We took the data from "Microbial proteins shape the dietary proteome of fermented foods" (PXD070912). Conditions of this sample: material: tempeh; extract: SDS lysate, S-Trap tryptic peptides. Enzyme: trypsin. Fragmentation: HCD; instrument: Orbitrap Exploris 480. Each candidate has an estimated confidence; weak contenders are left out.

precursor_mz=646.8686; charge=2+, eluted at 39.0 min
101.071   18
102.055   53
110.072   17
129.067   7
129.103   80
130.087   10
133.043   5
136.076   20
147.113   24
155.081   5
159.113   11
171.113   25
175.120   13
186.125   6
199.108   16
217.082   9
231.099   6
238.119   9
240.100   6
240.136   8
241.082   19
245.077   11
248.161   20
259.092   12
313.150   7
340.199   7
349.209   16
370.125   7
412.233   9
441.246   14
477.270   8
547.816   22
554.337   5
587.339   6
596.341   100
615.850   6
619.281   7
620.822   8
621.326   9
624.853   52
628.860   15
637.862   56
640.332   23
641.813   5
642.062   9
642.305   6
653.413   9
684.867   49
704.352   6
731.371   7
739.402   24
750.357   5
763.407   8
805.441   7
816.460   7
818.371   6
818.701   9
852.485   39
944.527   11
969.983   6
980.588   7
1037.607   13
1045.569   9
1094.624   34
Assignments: 596.341 = y11^2 | 129.103 = y1-18 | 637.862 = prec-18^2 | 852.485 = y7 | 1094.624 = y10 | 171.113 = a2 | 147.113 = y1 | 739.402 = y6 | 640.332 = y5 | 547.816 = y10^2 | 248.161 = y2 | 136.076 = imm Y | 101.071 = imm Q | 349.209 = y3 | 199.108 = b2 | 441.246 = b5 | 1037.607 = y9 | 944.527 = b9 | 130.087 = y1-17 | 1045.569 = b10 | 238.119 = b3-18 | 477.270 = y4 | 340.199 = int PGGK | 980.588 = y8 | 816.460 = b8 | 313.150 = b4 | 186.125 = int GK | 587.339 = y11-18^2 | 554.337 = b6 | 155.081 = int PG
Best candidate: TPGGKLVYQTTK
Conf.: almost certain, 99%
Modifications: none
Molecular formula: C58H97N15O18
Calculated mass: 1291.7136 Da
Precursor error: +7.0 ppm
Share of listed intensity explained: 60%
Backbone bonds with an ion: 11 of 11
Observed mass: 1291.723 Da
Stretches of unproven order: none